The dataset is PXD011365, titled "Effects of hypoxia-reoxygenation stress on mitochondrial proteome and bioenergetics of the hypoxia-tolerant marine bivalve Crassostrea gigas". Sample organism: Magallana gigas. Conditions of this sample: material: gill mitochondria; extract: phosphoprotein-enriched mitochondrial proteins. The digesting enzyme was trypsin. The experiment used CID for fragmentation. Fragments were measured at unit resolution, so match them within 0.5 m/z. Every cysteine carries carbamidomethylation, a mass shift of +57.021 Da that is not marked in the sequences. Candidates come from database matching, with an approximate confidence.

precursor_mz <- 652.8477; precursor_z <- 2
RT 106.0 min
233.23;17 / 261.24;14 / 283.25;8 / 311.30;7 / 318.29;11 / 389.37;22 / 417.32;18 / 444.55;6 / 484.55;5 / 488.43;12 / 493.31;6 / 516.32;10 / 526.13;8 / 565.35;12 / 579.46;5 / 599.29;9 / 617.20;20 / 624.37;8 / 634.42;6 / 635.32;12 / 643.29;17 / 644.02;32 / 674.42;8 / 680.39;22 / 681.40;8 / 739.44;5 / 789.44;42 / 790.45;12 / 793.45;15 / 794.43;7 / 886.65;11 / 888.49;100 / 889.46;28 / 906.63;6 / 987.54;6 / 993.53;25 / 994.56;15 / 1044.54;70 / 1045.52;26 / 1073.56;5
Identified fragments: {"a(2)+": 233.23, "b(2)+": 261.24, "b(3)+": 318.29, "a(4)+": 389.37, "b(4)+": 417.32, "a(5)+": 488.43, "b(5)+": 516.32, "y(11)++": 579.46, "precursor-H2O++": 644.02, "y(6)+": 674.42, "y(7)+": 789.44, "y(7)+ 13C": 790.45, "y(8)+": 888.49, "y(8)+ 13C": 889.46, "y(9)+": 987.54, "y(10)+": 1044.54, "y(10)+ 13C": 1045.52, "b(10)+": 1073.56}
Likeliest peptide: FIGVVDDDVLGR - secure, 99%
PTMs: none | Elemental formula: C58H93N15O19 | Error: +2.8 ppm | Backbone bonds with an ion: 7 of 11 | Observed mass: 1303.681 Da | Order not shown by the fragments: D7-L10, G11-R12